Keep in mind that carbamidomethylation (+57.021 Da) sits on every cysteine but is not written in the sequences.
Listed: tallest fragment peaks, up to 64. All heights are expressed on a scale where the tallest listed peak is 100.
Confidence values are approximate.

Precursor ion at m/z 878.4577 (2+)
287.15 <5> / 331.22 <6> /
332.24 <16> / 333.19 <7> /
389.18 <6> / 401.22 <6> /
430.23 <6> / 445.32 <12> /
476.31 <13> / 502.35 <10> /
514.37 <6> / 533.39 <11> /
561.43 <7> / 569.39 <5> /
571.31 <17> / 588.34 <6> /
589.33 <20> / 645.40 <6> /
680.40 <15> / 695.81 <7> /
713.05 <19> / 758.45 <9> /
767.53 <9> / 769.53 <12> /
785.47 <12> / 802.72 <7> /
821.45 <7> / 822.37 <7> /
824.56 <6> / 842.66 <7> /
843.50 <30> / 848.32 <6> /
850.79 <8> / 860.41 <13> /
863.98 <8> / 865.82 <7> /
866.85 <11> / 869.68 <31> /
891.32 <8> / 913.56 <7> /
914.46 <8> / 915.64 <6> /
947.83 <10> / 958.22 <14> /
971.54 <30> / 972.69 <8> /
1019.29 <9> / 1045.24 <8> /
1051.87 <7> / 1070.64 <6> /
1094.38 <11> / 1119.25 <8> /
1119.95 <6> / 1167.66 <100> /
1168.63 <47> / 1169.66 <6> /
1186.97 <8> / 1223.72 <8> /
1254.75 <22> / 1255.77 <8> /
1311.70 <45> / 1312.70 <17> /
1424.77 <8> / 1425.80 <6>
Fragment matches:
331.22  y3 +GVR
533.39  y5 +SD
680.40  y6 +F
843.50  y7 +Y
914.46  y8 +A
971.54  y9 +G
1070.64  y10 +V
1167.66  y11 +P
1254.75  y12 +S
1311.70  y13 +G
1424.77  y14 +L
713.05  y14(2+)
769.53  y15(2+) +I
332.24  b3 +FAI
445.32  b4 +L
502.35  b5 +G
589.33  b6 +S
785.47  b8 +PV
842.66  b9 +G
913.56  b10 +A
1223.72  b12 +YF
1425.80  b14 +SD
571.31  b6-H2O
767.53  b8-H2O
824.56  b9-H2O
561.43  a6
869.68  precursor-H2O(2+)
972.69  y9 isotope
1168.63  y11 isotope
1255.77  y12 isotope
1312.70  y13 isotope
Rank 1: FAILGSPVGAYFSDGVR
Confidence: high
Mods: none | Theoretical neutral mass: 1754.8992 Da | Mass error: +1.0 ppm | Intensity explained: 68% | Backbone bonds with an ion: 12 of 16 | Order not shown by the fragments: F1-A2, S13-D14, G15-R17

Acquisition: The sample was taken from Cutibacterium granulosum DSM 20700. For digestion, trypsin was used. Spectra from Orbitrap Fusion Lumos, fragmentation method CID. Fragment m/z values are accurate only to about 0.5.